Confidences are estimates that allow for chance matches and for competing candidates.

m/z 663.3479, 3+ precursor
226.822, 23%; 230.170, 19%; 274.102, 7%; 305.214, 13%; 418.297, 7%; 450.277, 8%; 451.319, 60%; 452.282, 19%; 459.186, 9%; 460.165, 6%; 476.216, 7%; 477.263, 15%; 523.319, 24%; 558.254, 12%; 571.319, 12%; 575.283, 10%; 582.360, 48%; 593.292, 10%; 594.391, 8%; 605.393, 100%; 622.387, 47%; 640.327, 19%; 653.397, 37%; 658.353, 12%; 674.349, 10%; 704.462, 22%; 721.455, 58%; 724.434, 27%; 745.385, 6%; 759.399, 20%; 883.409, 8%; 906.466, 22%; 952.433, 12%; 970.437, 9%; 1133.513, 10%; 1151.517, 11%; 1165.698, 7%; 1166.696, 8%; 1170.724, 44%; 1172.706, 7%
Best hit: QYTTVVADTGDIAAMK(tmtpro)
ID confidence: 90%
Modifications: a TMTpro tag on K16 | Explained intensity: 34% | Bond coverage: 6 of 15 | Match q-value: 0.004 | Measured neutral mass: 1987.022 Da | Residues whose order the peaks leave open: Q1-V5, V6-D11
Fragment matches: 274.102 = internal DTG; 305.214 = cleaved tag; 451.319 = y1; 476.216 = b4-H2O; 575.283 = b5-H2O; 582.360 = y2; 593.292 = b5; 640.327 = y10-NH3 2+; 653.397 = y3; 674.349 = b6-H2O; 724.434 = y4; 745.385 = b7-H2O; 1133.513 = b11-H2O; 1151.517 = b11

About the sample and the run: Protease used: trypsin. The measurements were made on Orbitrap Fusion Lumos.